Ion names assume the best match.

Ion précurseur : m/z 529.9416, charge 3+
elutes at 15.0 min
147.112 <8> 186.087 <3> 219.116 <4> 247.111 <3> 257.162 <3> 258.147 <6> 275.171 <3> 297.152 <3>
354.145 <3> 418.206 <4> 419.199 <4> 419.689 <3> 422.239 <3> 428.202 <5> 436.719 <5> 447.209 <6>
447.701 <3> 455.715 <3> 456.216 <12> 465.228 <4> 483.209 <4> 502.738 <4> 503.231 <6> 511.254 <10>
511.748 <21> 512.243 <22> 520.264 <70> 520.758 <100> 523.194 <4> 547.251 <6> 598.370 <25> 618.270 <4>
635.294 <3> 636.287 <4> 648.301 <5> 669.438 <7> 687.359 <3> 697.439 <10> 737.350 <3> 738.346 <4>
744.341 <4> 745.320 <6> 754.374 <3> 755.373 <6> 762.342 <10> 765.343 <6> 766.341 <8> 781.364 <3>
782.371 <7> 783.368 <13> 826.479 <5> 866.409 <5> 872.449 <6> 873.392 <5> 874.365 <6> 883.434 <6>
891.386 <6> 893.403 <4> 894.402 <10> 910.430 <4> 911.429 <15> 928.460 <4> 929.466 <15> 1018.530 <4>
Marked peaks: 418.206 = y3; 547.251 = y4; 598.370 = b6; 648.301 = y5; 697.439 = b7; 745.320 = y6-NH3; 762.342 = y6; 826.479 = b8; 874.365 = y7-NH3; 891.386 = y7
Best candidate: RLASIGVENTEENR
Probability correct: 90%
Modifications: none; Molecular formula: C64H110N22O25; Calculated monoisotopic mass: 1586.8012 Da; Share of listed intensity explained: 15%; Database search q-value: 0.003; Observed mass: 1586.803 Da; Residues the ladder does not order: R1-G6, E12-R14

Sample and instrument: The sample is from Pyropia haitanensis. Conditions of this sample: material: thalli; treatment: desiccation to 5% relative water content. Protein cleavage by trypsin. The peptide ions were fragmented by HCD; the mass spectrometer was Orbitrap Fusion Lumos.